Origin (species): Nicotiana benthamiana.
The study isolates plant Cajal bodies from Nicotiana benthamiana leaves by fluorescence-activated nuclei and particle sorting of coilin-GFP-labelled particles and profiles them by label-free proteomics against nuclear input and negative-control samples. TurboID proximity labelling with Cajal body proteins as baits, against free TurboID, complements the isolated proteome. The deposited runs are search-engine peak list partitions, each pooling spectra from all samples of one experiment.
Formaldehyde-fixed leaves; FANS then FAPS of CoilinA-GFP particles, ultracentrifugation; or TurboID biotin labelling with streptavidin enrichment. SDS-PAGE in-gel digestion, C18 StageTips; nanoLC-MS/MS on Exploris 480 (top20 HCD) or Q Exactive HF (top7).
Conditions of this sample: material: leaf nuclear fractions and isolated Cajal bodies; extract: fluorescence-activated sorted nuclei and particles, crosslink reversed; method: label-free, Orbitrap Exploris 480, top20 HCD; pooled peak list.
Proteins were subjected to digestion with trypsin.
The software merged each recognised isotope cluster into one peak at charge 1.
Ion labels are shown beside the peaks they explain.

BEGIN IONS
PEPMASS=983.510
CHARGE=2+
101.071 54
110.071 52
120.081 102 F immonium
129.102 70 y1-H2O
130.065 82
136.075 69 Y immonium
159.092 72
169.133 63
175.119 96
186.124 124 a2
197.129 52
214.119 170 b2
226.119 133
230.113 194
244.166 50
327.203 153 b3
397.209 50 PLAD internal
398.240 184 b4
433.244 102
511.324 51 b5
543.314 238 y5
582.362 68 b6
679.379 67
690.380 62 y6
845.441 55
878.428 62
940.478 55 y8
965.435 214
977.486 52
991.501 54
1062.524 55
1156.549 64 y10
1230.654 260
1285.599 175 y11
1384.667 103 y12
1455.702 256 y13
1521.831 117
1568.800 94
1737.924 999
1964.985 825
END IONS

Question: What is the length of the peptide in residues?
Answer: 18 residues long.

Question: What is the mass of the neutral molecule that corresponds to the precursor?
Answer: 1965.005 Da [(m/z − 1.00728) × 2].

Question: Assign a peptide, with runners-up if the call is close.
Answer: NVLAIAVETDYSFPLADK
Match confidence: near certain, 99%

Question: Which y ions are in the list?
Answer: y5, y6, y8, y10, y11, y12 and y13.

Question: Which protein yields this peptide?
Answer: 60S acidic ribosomal protein P0 (LOC104238905, A0A1U7XYU9, Nicotiana sylvestris), residues 250 to 267 (shared; other genes: 1).

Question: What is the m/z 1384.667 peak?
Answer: m/z 1384.667 is y12: the last 12 residues (VETDYSFPLADK), charge 1+.

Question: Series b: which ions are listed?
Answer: b2, b3, b4, b5 and b6.